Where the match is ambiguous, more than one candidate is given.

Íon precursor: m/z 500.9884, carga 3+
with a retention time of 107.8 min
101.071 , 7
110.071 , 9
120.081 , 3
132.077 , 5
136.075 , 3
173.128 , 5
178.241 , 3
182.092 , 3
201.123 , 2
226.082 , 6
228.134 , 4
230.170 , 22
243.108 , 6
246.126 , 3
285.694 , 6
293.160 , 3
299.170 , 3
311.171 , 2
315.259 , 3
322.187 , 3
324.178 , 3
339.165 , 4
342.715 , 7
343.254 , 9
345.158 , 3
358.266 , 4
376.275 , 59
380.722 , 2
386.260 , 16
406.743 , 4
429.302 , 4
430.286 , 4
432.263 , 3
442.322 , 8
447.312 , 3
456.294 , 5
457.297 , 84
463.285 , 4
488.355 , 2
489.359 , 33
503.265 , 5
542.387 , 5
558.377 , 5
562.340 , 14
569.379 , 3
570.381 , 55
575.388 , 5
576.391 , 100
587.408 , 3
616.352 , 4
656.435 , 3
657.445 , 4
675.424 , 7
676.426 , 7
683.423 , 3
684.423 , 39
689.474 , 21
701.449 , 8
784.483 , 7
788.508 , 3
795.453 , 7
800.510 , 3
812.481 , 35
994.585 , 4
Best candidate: [+229.1629]-GVALNQLSLK[+229.1629]
Reliability: very high
Other candidates: nothing close
Cleavages seen: 8 of 9; Measured neutral mass: 1499.943 Da; Order taken from the database: G1-V2
Explained peaks:
101.071 , 7 [imm. Q]
110.071 , 9 [none]
120.081 , 3 [none]
132.077 , 5 [none]
136.075 , 3 [none]
173.128 , 5 [int LS-CO]
178.241 , 3 [none]
182.092 , 3 [none]
201.123 , 2 [int LS]
226.082 , 6 [none]
228.134 , 4 [int LN]
230.170 , 22 [cleaved tag]
243.108 , 6 [int NQ]
246.126 , 3 [none]
285.694 , 6 [none]
293.160 , 3 [none]
299.170 , 3 [int ALN]
311.171 , 2 [none]
315.259 , 3 [none]
322.187 , 3 [none]
324.178 , 3 [none]
339.165 , 4 [none]
342.715 , 7 [none]
343.254 , 9 [none]
345.158 , 3 [none]
358.266 , 4 [a2]
376.275 , 59 [y1]
380.722 , 2 [none]
386.260 , 16 [b2]
406.743 , 4 [none]
429.302 , 4 [a3]
430.286 , 4 [none]
432.263 , 3 [none]
442.322 , 8 [none]
447.312 , 3 [none]
456.294 , 5 [none]
457.297 , 84 [b3]
463.285 , 4 [none]
488.355 , 2 [none]
489.359 , 33 [y2]
503.265 , 5 [none]
542.387 , 5 [a4]
558.377 , 5 [y3-H2O]
562.340 , 14 [none]
569.379 , 3 [none]
570.381 , 55 [b4]
575.388 , 5 [none]
576.391 , 100 [y3]
587.408 , 3 [none]
616.352 , 4 [none]
656.435 , 3 [none]
657.445 , 4 [none]
675.424 , 7 [none]
676.426 , 7 [none]
683.423 , 3 [none]
684.423 , 39 [b5]
689.474 , 21 [y4]
701.449 , 8 [none]
784.483 , 7 [a6]
788.508 , 3 [none]
795.453 , 7 [b6-NH3]
800.510 , 3 [y5-NH3]
812.481 , 35 [b6]
994.585 , 4 [b8-H2O]

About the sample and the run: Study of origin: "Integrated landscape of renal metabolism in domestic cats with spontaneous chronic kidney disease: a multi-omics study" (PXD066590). Sampled organism(s): Felis catus. Recorded for this sample: material: kidney medulla. Proteins were digested with trypsin. Spectra were acquired on Orbitrap Fusion Lumos.